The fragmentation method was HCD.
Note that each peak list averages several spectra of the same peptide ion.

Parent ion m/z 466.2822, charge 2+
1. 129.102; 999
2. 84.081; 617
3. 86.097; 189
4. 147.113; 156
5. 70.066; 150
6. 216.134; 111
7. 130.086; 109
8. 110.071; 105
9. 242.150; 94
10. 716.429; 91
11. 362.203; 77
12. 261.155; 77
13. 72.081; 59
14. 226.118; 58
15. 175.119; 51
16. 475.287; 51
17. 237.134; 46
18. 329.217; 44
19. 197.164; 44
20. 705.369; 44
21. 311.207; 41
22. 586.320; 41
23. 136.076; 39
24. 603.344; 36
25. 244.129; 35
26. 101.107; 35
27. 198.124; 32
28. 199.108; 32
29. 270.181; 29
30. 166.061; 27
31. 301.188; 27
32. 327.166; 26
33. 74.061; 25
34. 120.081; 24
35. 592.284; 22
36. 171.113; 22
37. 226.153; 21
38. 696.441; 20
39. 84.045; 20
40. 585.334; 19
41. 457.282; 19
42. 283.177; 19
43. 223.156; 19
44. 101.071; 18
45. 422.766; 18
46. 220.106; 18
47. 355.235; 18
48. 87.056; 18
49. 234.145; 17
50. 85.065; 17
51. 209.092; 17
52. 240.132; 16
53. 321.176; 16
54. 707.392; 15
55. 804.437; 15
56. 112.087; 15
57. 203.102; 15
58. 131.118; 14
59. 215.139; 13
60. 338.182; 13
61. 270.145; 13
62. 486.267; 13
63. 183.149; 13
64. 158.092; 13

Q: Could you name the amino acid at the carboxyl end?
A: The residue is lysine (K).

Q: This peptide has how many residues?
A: Peptide length = 8 residues.

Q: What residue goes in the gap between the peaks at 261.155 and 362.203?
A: gap=101.048; residue=threonine (T); residue mass=101.048

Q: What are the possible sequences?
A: SKLQLTNK
Estimated confidence: almost certain
Not ruled out: none close

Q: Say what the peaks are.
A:
147.113  y1
261.155  y2
362.203  y3
475.287  y4
603.344  y5
716.429  y6
422.766  y7^2
216.134  b2
329.217  b3
129.102  y1-18
130.086  y1-17
244.129  y2-17
457.282  y4-18
585.334  y5-18
586.320  y5-17
198.124  b2-18
199.108  b2-17
311.207  b3-18
355.235  int LQL
74.061  T immonium
84.045  Q-17 immonium
84.081  K-17 immonium
86.097  L/I immonium
87.056  N immonium
101.071  Q immonium
101.107  K immonium

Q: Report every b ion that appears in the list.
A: b2 and b3.

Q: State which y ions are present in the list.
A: y1, y2, y3, y4, y5, y6 and y7.